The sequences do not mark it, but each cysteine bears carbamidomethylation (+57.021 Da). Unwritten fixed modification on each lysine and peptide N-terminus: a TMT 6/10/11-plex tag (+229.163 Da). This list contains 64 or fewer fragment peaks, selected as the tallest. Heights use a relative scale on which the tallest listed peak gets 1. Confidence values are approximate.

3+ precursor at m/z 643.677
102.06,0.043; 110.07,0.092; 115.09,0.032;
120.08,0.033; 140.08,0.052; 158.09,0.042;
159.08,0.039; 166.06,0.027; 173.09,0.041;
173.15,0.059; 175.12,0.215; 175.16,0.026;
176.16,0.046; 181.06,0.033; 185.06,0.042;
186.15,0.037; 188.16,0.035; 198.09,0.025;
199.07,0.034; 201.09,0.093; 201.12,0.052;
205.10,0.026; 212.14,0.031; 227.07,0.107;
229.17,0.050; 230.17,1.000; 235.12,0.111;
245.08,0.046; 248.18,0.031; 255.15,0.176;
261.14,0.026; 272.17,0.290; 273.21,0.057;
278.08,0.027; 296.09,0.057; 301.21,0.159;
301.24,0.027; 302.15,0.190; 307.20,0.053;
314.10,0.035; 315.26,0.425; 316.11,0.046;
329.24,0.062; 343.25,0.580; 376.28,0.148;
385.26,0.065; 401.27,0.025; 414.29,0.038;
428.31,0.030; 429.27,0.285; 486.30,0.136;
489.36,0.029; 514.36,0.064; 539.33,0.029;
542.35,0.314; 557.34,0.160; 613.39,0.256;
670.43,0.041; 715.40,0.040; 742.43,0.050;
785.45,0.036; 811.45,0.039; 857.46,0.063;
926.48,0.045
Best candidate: AQLAEDSAEDLATIPR
Conf.: secure
Not ruled out: none found
Chemical formula: C79[13C]4H138N21[15N]O30
Share of listed intensity explained: 54%
Cleavages seen: 13 of 15
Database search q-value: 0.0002
Neutral mass: 1928.009 Da
Fragment matches: 102.06 [Imm-E], 158.09 [y1-NH3], 175.12 [y1], 230.17 [whole tag], 255.15 [y2-NH3], 272.17 [y2], 273.21 [a1], 301.21 [b1], 316.11 [int. AED], 385.26 [y3], 401.27 [a2], 429.27 [b2], 486.30 [y4], 514.36 [a3], 539.33 [y5-H2O], 542.35 [b3], 557.34 [y5], 613.39 [b4], 670.43 [y6], 742.43 [b5], 785.45 [y7], 857.46 [b6], 926.48 [b7-H2O]

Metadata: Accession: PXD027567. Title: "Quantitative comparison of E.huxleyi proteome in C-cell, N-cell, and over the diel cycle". The origin of the sample is Emiliania huxleyi. The proteins were cleaved with trypsin. How were the spectra acquired? On Q Exactive HF, using HCD.